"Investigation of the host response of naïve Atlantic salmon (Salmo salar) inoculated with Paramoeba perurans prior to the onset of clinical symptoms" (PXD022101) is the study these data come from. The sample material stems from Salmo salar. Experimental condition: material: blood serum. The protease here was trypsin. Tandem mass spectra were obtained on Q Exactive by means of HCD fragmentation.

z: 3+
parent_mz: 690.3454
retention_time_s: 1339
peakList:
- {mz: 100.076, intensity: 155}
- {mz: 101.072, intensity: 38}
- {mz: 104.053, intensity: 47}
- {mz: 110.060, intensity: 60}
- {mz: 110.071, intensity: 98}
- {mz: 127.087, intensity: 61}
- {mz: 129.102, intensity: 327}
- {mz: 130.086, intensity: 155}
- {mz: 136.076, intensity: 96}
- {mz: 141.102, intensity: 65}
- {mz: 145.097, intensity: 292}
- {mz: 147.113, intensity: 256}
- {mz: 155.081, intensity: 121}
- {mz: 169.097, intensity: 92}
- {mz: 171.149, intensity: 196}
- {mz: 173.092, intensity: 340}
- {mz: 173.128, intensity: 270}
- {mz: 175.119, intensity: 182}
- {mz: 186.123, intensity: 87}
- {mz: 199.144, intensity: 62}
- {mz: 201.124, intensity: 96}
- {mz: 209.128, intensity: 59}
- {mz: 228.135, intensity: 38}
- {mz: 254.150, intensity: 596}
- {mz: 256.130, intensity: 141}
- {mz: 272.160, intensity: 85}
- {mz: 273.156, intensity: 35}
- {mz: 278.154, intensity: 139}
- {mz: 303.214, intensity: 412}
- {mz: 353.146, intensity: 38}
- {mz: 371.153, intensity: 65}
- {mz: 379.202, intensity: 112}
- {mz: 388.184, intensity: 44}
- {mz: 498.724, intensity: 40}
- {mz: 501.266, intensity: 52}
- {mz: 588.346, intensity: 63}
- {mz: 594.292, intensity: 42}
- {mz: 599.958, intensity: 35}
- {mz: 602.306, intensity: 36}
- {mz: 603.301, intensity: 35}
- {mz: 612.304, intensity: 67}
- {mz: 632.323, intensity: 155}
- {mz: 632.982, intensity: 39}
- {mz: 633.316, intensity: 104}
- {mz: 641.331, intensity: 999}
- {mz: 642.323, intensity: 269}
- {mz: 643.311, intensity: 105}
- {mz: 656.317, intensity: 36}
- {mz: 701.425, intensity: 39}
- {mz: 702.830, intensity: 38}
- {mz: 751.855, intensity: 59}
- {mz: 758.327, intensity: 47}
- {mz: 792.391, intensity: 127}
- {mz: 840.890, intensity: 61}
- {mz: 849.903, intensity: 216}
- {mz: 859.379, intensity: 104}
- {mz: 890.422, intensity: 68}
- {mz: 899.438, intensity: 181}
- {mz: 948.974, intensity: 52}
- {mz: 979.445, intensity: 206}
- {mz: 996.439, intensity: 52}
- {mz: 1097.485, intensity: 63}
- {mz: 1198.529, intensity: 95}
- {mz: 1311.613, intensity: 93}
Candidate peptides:
* ATVVDSK[+57.0215]LTTHTDTYTMK 0.70
Ion assignments:
ion	m/z
y1+	147.113
y2+	278.154
y3+	379.202
y5+	643.311
y6+	758.327
y7+	859.379
y8+	996.439
y8++	498.724
y9+	1097.485
y10+	1198.529
y11+	1311.613
y11++	656.317
y13++	792.391
y14++	849.903
y15++	899.438
y15+++	599.958
y16++	948.974
y16+++	632.982
b2+	173.092
b3+	272.160
y1-H2O+	129.102
y1-NH3+	130.086
y6-NH3++	371.153
y14-H2O++	840.890
y15-H2O++	890.422
b2-H2O+	155.081
b3-H2O+	254.150
a2+	145.097
int VV-CO	171.149
int TV-CO	173.128
int VV	199.144
int TV	201.124
int SK[+57.0215]	273.156
int DSK[+57.0215]	388.184
int DSK[+57.0215]L	501.266
immonium M	104.053
immonium H	110.071
immonium Y	136.076